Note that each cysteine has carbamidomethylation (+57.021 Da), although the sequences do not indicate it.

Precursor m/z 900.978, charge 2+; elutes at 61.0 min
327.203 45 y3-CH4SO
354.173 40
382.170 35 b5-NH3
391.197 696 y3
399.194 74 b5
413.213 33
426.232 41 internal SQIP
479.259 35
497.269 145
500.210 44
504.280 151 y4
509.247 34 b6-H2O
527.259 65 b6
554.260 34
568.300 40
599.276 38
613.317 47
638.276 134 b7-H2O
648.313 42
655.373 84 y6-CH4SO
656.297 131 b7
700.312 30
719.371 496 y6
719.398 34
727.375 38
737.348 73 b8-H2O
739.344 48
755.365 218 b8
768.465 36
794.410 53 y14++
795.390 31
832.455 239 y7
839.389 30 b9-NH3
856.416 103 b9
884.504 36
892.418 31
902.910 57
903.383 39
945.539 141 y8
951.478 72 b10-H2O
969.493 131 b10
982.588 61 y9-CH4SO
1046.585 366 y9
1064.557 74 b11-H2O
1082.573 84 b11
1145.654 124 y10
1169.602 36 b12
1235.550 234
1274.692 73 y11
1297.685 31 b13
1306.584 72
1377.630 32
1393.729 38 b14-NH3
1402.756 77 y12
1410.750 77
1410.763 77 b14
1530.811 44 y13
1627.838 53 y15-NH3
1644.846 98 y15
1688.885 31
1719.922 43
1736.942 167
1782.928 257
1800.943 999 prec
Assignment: GVGGQQEVTLISQIPM[+15.9949]K
Estimated probability: 99%
Modified residues: oxidation on M16 | Bonds covered: 13 of 16 | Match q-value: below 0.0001 | From protein: Complement C3-like (LOC116064053, A0A8D0AA77) | Residues the ladder does not order: G1-V2, P15-K17

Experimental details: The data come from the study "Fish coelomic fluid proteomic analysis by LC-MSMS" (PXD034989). Proteins were proteolysed with trypsin. The mass spectrometer used for acquisition was timsTOF Pro.